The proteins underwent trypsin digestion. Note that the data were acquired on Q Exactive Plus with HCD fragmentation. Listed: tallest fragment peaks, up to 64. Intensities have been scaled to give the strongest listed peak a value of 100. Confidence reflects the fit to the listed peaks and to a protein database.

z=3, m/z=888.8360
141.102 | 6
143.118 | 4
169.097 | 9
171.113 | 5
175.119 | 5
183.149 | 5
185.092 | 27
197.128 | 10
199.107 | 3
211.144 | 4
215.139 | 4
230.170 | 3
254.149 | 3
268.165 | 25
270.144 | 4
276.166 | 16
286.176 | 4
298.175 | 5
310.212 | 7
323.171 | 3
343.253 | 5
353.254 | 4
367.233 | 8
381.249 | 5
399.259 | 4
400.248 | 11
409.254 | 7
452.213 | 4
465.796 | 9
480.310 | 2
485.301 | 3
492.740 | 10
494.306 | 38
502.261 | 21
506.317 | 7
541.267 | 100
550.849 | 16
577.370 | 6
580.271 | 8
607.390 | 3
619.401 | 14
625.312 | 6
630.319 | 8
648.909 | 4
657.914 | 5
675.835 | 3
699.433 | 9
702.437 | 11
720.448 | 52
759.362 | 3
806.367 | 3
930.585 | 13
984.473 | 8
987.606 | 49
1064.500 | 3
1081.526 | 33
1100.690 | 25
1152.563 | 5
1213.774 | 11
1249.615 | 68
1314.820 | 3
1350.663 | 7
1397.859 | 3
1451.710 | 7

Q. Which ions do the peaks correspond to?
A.
y1	175.119
y2	276.166
y4	502.261
y5	630.319
y6	759.362
y8	984.473
y8 2+	492.740
y9	1081.526
y9 2+	541.267
y10	1152.563
y11	1249.615
y11 2+	625.312
y12	1350.663
y12 2+	675.835
y13	1451.710
b1	343.253
b2	506.317
b3	619.401
b4	720.448
b6	930.585
b7	987.606
b8	1100.690
b9	1213.774
b10	1314.820
y9-NH3	1064.500
b4-H2O	702.437
b11-H2O	1397.859
int. PA-CO	141.102
int. LG-CO	143.118
int. PA	169.097
int. LG	171.113
int. PL-CO	183.149
int. LT-H2O	197.128
int. TP	199.107
int. PL	211.144
int. LT	215.139
int. PLG	268.165
int. TPA	270.144
int. PPQ	323.171
int. PLGL	381.249
int. PPQE	452.213
int. PPQEQ	580.271
whole tag	230.170

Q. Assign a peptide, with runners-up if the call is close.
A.
#1 (+229.16)-LYLTPLGLLTTPAPPQEQPETR	99%

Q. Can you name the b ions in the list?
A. b1, b2, b3, b4, b6, b7, b8, b9 and b10.

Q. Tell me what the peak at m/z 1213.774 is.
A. It is b9 at m/z 1213.774: the first 9 residues (LYLTPLGLL), charge 1+.

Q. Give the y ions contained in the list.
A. y1, y2, y4, y5, y6, y8, y9, y10, y11, y12 and y13.